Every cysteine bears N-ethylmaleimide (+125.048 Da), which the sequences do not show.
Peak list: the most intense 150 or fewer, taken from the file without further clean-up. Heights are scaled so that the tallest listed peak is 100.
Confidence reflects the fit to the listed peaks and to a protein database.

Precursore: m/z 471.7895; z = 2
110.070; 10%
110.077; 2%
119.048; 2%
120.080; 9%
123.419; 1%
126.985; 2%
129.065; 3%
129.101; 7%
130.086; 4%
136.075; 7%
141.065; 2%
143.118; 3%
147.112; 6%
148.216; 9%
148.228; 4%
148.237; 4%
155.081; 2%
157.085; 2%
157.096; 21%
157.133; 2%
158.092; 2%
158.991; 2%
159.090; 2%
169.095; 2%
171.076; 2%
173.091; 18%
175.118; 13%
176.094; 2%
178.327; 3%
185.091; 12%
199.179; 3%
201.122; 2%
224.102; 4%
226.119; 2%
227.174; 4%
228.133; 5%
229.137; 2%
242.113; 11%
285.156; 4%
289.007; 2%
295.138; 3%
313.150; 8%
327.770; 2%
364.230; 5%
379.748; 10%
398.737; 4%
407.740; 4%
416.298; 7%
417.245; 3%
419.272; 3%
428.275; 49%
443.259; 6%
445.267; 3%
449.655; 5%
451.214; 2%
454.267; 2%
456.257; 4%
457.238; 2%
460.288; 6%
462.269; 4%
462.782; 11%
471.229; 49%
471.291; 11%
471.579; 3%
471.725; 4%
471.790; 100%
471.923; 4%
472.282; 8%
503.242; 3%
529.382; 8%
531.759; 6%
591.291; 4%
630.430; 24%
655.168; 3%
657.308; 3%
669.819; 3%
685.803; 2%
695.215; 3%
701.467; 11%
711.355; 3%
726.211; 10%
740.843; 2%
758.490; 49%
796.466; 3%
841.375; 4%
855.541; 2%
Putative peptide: SPGATILRK (very high, 99%)
Calculated monoisotopic mass: 941.5658 Da | Mass error: -1.4 ppm | Share of listed intensity explained: 59% | Backbone bonds with an ion: 7 of 8 | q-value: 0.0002 | Measured neutral mass: 941.564 Da | Order not fixed by the main ion series: L7-R8
Ions assigned:
471.790	parent^2+
758.490	y7
428.275	y8^2+
630.430	y5
157.096	a2
173.091	int(AT)
185.091	b2
242.113	b3
462.782	parent-H2O^2+
701.467	y6
379.748	y7^2+
313.150	b4
529.382	y4
416.298	y3
129.101	y1-H2O
147.112	y1
285.156	a4
398.737	b8^2+
224.102	b3-H2O
130.086	y1-NH3
227.174	int(IL)
796.466	b8
419.272	y8-H2O^2+
129.065	int(GA)
199.179	int(IL-CO)
295.138	b4-H2O
155.081	int(PG)
855.541	y8
226.119	int(PGA)

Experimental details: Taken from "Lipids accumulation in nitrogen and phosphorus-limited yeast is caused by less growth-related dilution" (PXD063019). The study's record names Yarrowia lipolytica and Rhodotorula toruloides. The sample: strain: IFO0880; material: cells; method: label-free data-dependent acquisition, Orbitrap Fusion Lumos. Cleavage enzyme: trypsin. These are HCD spectra.